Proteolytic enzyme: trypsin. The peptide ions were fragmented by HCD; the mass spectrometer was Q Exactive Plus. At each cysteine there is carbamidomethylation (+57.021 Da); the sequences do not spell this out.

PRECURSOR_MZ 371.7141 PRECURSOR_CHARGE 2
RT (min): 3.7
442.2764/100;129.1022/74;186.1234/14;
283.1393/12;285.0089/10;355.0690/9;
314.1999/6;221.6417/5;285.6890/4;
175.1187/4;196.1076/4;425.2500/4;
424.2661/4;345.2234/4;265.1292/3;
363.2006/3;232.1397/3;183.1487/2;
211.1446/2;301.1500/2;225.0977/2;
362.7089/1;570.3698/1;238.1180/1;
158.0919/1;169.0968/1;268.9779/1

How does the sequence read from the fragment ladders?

The 2+ precursor ion, m/z 371.7141, has neutral mass 741.414 Da.

The y-ion series, read from the C-terminus, with a start of 19.018 (water plus a proton):
y1 175.1187: +156.1009 = R
y2 232.1397: +57.0210 = G
y3 345.2234: +113.0837 = L/I
y4 442.2764: +97.0530 = P
y5 570.3698: +128.0934 = K
Difference between MH+ and the last y ion: 172.05 = tentatively D + G, order unknown

Result: (172.05 Da)KPLGR, incomplete where a mass is shown. L = Leu or Ile.

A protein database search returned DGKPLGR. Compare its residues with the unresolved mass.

172.05 Da is DG, whose residues add up to 172.048.
Whole peptide: calculated 741.413 Da, measured 741.414.

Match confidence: very strong
Identified fragments:
175.1187 y1 +R
232.1397 y2 +G
345.2234 y3 +L
442.2764 y4 +P
221.6417 y4++
570.3698 y5 +K
285.6890 y5++
314.1999 y6++ +G
301.1500 b3 +DGK
158.0919 y1-NH3
424.2661 y4-H2O
425.2500 y4-NH3
283.1393 b3-H2O
362.7089 precursor-H2O++
363.2006 precursor-NH3++
183.1487 internal PL-CO
186.1234 internal GK
211.1446 internal PL